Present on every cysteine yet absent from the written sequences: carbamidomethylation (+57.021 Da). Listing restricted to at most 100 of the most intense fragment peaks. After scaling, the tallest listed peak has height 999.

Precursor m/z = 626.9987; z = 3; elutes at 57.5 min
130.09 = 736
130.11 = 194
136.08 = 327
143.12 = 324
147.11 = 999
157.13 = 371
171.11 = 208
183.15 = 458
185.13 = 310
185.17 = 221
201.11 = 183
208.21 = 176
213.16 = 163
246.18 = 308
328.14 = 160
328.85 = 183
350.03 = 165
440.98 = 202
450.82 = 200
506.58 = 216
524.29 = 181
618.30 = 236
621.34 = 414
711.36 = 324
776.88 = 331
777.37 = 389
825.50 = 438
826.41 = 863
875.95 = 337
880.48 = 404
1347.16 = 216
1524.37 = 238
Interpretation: KVVMTGPSKDNTPMFVK (99%)
Mods: none
Elemental formula: C83H139N21O24S2
Theoretical neutral mass: 1877.9743 Da
Explained intensity: 43%
Cleavages seen: 8 of 16
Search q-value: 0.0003
Source protein: Glyceraldehyde-3-phosphate dehydrogenase A (gapA, P0A9B4)
Species: Escherichia coli
Annotated peaks:
* 147.11 = y1
* 826.41 = y15^2+
* 130.09 = y1-NH3
* 621.34 = y5
* 875.95 = y16^2+
* 776.88 = y14^2+
* 711.36 = y13^2+
* 246.18 = y2
* 524.29 = y4

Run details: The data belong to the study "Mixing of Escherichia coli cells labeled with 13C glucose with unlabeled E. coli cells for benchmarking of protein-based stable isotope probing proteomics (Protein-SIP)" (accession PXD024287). The sample was sourced from Escherichia coli. Recorded for this sample: strain: K-12; material: cell pellet; medium: M9 minimal medium with glucose. The peptides come from proteins digested with trypsin. Acquired on Q Exactive Plus with HCD.